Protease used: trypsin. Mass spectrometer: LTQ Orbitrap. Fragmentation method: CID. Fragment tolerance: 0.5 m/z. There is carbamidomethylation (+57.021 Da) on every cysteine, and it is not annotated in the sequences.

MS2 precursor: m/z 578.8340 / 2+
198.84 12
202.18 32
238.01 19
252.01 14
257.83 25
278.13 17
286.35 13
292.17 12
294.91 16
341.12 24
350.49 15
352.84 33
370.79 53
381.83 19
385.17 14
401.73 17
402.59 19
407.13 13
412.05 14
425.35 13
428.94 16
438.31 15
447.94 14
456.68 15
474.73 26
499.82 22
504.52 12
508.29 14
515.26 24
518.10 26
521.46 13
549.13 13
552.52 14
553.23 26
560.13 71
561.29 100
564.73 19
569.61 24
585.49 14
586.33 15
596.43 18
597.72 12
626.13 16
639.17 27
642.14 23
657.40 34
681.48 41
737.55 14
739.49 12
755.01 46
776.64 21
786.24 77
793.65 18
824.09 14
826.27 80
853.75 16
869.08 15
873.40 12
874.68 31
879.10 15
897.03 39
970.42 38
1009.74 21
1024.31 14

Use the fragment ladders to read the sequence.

Since the precursor at m/z 578.8340 has charge 2+, its neutral mass is 1155.653 Da.

y series from the C-terminal end, starting value H2O + H+ (19.018):
y(n) 515.26: +496.24 = residues left unassigned
y(n) 586.33: +71.07 = A
y(n) 657.40: +71.07 = A
y(n) 786.24: +128.84 = E
y(n) 970.42: +184.18 = a gap that fits A + L/I, or P + S (order open)
Difference between MH+ and the last y ion: 186.24 = a gap that fits W, or A + D, or E + G, or S + V (order open)

Starting from a proton (1.007), the b series reads from the N-terminus:
b(n) 257.83: +256.82 = a gap that fits A + W, or C(+57.02) + P, or E + K/Q, or R + T (order open)
b(n) 370.79: +112.96 = L/I
b(n) 499.82: +129.03 = E
b(n) 642.14: +142.32 = perhaps A + A
b(n) 755.01: +112.87 = L/I
b(n) 826.27: +71.26 = A
b(n) 897.03: +70.76 = A
Delta mass, final b ion to full peptide (MH+ minus water): 241.62 = a gap that fits K/Q + L/I (order open)

Between the cleavages of b 257.83 and y 970.42, by the precursor mass: 70.58 = A

Combined: <gap 186.24>ALEAALAA<gap 241.62>. These steps give only the mass of each gap. I and L are not distinguished.

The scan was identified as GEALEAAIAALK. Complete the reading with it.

- GE: calculated 186.064, observed 186.24
- LK: calculated 241.179, observed 241.62
Its calculated mass is 1155.650 Da, and the precursor gives 1155.653.

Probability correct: 0.99
Identified fragments:
mz,ion
515.26,y5
586.33,y6
657.40,y7
786.24,y8
970.42,y10
257.83,b3
370.79,b4
499.82,b5
642.14,b7
755.01,b8
826.27,b9
897.03,b10
352.84,b4-H2O
569.61,precursor-H2O++